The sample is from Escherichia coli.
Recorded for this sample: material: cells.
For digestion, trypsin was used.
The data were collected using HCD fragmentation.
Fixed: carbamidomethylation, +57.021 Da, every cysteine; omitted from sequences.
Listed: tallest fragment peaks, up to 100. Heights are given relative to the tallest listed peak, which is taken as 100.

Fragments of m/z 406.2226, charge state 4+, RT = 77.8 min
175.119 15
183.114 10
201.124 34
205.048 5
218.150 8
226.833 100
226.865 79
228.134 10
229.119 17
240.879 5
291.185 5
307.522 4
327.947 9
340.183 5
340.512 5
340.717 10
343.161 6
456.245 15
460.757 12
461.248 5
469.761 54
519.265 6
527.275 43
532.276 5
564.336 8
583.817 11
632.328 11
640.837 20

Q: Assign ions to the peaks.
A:
y1 175.119
y4²⁺ 291.185
y5²⁺ 340.717
y7²⁺ 469.761
y8²⁺ 527.275
y9²⁺ 583.817
y10²⁺ 640.837
b2 229.119
b4 456.245
y4-NH3 564.336
y7-H2O²⁺ 460.757
y7-NH3²⁺ 461.248
y10-NH3²⁺ 632.328
a2 201.124
internal-IN 228.134
internal-DIN 343.161

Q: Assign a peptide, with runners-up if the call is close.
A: LDINIDEEVHRLR
Estimated confidence: 99%
Could also be: none close